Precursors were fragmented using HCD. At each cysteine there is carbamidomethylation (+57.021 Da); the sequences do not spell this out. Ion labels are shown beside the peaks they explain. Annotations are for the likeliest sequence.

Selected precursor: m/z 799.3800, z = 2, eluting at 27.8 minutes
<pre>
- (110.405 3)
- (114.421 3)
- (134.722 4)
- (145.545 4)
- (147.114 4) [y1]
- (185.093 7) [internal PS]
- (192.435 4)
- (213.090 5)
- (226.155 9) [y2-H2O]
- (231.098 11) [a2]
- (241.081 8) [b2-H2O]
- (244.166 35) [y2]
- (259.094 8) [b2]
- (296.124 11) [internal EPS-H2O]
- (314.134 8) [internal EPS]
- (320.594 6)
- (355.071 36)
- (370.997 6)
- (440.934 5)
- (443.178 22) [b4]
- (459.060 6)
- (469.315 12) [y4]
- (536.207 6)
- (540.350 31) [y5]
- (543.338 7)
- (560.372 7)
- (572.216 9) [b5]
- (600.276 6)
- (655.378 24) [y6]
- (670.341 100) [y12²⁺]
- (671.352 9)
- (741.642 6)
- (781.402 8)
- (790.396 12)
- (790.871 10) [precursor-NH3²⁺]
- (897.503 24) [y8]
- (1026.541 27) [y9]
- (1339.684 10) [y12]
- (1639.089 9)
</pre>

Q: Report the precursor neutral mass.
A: 1596.745 Da [(m/z − 1.00728) × 2].

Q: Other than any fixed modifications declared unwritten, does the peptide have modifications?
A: None.

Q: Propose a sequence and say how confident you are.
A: EEPSEEEIDAPKPK
Conf.: near certain, 99%

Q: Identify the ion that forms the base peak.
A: m/z 670.341 is labelled y12²⁺, which refers to the last 12 residues (PSEEEIDAPKPK), charge 2+.

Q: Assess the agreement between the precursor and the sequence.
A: The expected m/z is 799.3832, making the error -4.0 ppm.